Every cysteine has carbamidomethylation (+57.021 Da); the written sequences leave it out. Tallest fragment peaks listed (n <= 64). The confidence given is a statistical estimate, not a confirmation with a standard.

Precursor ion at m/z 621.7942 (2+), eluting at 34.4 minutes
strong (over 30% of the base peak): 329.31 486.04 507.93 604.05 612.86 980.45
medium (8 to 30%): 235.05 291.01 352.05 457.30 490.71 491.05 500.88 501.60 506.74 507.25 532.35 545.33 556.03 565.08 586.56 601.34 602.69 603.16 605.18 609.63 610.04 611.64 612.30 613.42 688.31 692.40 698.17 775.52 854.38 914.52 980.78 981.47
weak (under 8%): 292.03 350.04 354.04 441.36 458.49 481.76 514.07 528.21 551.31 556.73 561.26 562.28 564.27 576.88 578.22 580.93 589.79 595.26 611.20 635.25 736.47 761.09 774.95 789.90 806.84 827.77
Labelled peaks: 612.86 [p-H2O++]; 980.45 [y9]; 329.31 [y3]; 692.40 [y6]; 545.33 [y5]; 490.71 [y9++]; 914.52 [b8]; 528.21 [y5-NH3]; 551.31 [b5]
Peptide: YVSSNFSEPGR [secure, 99%]
Mods: none | Chemical formula: C54H79N15O19 | Calculated monoisotopic mass: 1241.5677 Da | Share of listed intensity explained: 21% | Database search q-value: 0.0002 | Stretches of unproven order: Y1-V2, S3-N5, S7-E8, P9-R11

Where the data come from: The analysed material came from Arabidopsis thaliana. Seedlings grown 12 days on Cu-sufficient or Cu-deficient plates; TST-AGO1 complexes purified on Strep-Tactin XT; short SDS-PAGE, in-gel trypsin digestion, C18 desalting; nanoLC C18 60 min gradient, Orbitrap Fusion positive DDA Top50 with CID ion-trap MS/MS. Sample details: strain: Col-0; material: seedlings; time: 12 days growth; extract: Strep-Tactin affinity purification of TST-AGO1 complexes. Digestion enzyme: trypsin. Instrument used: Orbitrap Fusion. Fragmentation used: CID. Expect fragment mass errors of up to 0.5 m/z.